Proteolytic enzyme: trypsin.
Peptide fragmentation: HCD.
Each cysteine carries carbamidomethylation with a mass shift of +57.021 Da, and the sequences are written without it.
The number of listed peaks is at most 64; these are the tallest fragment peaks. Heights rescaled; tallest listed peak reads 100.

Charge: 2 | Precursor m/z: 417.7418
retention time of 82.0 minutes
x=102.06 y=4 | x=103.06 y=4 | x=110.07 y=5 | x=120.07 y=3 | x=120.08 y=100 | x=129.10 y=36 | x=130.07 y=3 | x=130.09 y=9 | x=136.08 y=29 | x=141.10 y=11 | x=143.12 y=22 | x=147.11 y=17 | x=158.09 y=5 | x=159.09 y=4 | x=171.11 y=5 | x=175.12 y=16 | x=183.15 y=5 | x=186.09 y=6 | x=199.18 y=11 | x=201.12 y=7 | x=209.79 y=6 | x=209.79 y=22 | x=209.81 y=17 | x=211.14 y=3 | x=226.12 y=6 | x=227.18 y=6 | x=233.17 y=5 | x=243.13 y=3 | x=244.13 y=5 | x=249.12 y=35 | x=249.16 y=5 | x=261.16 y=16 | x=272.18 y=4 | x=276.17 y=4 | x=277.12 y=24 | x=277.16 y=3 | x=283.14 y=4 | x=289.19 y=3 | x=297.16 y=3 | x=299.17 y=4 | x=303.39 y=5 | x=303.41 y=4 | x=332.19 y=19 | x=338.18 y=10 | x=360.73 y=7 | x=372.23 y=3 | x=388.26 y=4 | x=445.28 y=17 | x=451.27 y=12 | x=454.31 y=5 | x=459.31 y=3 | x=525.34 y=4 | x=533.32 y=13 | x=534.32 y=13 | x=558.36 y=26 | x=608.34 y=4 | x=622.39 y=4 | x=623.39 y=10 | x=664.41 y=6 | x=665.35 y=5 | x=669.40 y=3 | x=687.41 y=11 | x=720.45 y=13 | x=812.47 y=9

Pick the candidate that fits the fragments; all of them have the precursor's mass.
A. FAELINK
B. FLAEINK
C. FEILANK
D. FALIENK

The answer is C, FEILANK. Counting the matched b and y ions gives 3 for A, 4 for B, 7 for C and 5 for D.

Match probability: 0.99
Annotated peaks: 102.06 = immonium E, 120.08 = immonium F, 129.10 = y(1)-H2O, 130.09 = y(1)-NH3, 147.11 = y(1), 199.18 = internal-IL-CO, 227.18 = internal-IL, 243.13 = internal-EI, 244.13 = y(2)-NH3, 249.12 = a(2), 261.16 = y(2), 277.12 = b(2), 299.17 = internal-LAN, 332.19 = y(3), 445.28 = y(4), 558.36 = y(5), 669.40 = y(6)-H2O, 687.41 = y(6)